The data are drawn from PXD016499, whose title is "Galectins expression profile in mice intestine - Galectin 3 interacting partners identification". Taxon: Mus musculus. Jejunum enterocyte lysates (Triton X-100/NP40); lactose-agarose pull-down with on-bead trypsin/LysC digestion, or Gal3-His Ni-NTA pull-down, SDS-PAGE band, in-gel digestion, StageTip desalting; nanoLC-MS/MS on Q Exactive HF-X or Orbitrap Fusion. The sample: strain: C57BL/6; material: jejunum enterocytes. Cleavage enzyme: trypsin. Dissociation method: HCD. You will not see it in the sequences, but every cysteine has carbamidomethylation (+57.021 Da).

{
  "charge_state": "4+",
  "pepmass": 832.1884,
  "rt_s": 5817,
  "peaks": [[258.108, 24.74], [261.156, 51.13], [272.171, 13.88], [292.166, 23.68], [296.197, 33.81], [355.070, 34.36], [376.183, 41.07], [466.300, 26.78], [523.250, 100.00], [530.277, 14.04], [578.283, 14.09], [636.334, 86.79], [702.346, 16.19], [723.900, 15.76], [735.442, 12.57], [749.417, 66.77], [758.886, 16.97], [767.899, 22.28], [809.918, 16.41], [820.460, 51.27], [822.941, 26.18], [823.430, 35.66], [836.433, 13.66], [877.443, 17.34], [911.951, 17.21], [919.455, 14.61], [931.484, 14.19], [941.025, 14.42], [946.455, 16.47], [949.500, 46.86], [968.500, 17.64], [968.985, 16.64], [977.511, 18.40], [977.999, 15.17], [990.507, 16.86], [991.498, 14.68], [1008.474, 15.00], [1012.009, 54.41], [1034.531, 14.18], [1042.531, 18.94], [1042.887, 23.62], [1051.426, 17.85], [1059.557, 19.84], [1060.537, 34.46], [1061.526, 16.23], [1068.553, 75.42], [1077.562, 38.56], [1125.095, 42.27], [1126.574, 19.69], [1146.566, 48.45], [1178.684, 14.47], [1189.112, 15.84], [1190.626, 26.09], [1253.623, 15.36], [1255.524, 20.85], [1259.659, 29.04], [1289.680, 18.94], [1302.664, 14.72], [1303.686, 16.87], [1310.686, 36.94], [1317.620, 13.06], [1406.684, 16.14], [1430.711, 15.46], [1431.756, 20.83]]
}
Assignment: SIVDYKPS(+27.99)LDLLEQQHQLIQEALIFDNK (moderate, 80%) / something else (very low, 20%)
Measured neutral mass: 3324.724 Da
Matched peaks: 258.108 is internal EQ, 261.156 is y2, 292.166 is internal YK, 376.183 is y3, 523.250 is y4, 530.277 is y9-H2O++, 578.283 is b5, 636.334 is y5, 749.417 is y6, 820.460 is y7, 931.484 is y8-H2O, 949.500 is y8, 968.500 is y16-H2O++, 968.985 is y16-NH3++, 977.511 is y16++, 1012.009 is b17++, 1042.531 is y26+++, 1059.557 is y9-H2O, 1060.537 is b27+++, 1068.553 is b18++, 1077.562 is y9, 1125.095 is b19++, 1146.566 is b10, 1189.112 is b20++, 1190.626 is y10, 1259.659 is b11, 1310.686 is y22++